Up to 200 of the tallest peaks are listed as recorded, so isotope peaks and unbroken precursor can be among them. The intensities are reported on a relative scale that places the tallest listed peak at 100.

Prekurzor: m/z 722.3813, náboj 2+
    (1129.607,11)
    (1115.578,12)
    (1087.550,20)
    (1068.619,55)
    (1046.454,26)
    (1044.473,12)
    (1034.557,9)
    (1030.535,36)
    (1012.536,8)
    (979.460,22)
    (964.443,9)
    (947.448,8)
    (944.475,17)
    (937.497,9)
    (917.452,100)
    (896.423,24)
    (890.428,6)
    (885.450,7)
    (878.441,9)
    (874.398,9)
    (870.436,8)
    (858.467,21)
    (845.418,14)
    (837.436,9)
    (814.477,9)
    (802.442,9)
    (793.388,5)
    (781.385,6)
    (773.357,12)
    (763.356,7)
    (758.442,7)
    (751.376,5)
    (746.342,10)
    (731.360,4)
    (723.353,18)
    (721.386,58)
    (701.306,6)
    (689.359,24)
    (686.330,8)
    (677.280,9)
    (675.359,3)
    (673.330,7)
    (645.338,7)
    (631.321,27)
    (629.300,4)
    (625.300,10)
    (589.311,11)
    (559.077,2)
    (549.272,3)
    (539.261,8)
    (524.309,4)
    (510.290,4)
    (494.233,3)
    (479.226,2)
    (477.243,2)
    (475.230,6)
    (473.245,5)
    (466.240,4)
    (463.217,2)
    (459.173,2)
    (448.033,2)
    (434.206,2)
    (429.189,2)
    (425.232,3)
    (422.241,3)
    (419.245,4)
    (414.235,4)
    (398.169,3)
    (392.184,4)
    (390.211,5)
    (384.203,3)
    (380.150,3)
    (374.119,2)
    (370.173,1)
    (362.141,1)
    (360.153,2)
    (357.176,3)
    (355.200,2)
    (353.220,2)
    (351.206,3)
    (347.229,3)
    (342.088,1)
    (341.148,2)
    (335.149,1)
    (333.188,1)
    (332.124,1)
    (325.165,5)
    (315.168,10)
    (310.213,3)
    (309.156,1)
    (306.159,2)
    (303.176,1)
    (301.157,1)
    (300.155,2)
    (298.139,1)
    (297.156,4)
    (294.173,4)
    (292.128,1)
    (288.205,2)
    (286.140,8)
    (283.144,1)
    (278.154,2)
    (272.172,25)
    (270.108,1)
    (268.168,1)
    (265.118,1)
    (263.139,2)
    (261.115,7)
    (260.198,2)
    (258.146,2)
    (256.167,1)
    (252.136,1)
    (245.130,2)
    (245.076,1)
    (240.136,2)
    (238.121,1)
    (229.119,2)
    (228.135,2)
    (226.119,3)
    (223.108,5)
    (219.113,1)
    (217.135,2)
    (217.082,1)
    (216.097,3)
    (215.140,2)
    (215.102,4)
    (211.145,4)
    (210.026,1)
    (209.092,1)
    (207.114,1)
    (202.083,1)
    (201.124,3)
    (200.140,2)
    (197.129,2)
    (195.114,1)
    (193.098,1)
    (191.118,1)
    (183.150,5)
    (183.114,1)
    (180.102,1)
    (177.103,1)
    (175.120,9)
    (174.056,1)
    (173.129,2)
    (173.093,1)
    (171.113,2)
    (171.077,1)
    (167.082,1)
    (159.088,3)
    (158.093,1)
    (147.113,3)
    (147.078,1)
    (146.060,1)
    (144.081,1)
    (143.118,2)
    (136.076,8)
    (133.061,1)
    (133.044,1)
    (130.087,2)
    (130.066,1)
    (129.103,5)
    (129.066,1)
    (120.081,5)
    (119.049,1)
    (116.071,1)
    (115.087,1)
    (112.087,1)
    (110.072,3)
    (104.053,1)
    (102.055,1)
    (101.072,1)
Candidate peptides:
#1 NSLVLPFAPDSQR, probability 90%
Molecular formula: C64H102N18O20
Error: -2.6 ppm
Matched intensity: 20%
Bond coverage: 8 of 12
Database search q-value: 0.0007
Taxon: Toxoplasma gondii
Explained peaks: 175.120 y1, 303.176 y2, 390.211 y3, 673.330 y6, 917.452 y8, 1030.535 y9, 1129.607 y10, 202.083 b2, 315.168 b3, 414.235 b4, 158.093 y1-NH3, 297.156 b3-H2O, 298.139 b3-NH3, 510.290 b5-NH3, 310.213 int(VLP), 101.072 immonium Q, 112.087 immonium R-NH3, 120.081 immonium F

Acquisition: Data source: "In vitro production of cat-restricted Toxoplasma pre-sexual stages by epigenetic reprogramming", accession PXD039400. The study's record names Homo sapiens and Toxoplasma gondii RH. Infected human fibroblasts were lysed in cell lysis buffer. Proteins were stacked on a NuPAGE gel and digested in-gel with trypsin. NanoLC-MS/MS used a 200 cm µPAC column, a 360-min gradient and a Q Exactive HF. Enzymatic digestion was performed using trypsin. The measurements were made on Q Exactive HF.